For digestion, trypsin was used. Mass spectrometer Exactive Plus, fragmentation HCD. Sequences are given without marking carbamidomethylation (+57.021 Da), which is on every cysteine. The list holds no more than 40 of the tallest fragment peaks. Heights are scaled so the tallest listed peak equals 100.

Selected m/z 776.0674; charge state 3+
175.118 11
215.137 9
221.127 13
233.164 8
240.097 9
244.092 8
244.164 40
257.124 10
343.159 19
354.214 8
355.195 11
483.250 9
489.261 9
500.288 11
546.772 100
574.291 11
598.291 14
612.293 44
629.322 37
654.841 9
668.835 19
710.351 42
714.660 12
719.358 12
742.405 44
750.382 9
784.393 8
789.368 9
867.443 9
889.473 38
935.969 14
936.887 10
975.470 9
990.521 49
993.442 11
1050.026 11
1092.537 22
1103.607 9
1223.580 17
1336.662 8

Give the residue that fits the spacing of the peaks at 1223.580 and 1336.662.
Gap 113.082: leucine or isoleucine (L/I), residue mass 113.084.

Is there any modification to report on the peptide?
No.

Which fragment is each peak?
mz,ion
244.164,y_2 +PK
629.322,y_5 +EQQ
742.405,y_6 +L
889.473,y_7 +F
990.521,y_8 +T
1103.607,y_9 +L
867.443,y_14^2
935.969,y_15^2 +H
1050.026,y_17^2 +DL
343.159,b_4
489.261,b_9^2
1092.537,b_10 +D
546.772,b_10^2
1223.580,b_11 +M
612.293,b_11^2
1336.662,b_12 +L
668.835,b_12^2
719.358,b_13^2 +T
354.214,y_3-H2O
355.195,y_3-NH3
483.250,y_4-NH3
710.351,b_13-H2O^2
215.137,internal LT
257.124,internal QQ

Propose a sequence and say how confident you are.
1. AGVDLHRVEDMLTFLEQQPK - very strong

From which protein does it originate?
HAD-superfamily hydrolase subfamily IIB (Moth_0257, Q2RLU7), residues 129 to 148 (other genes whose proteins hold it: 1).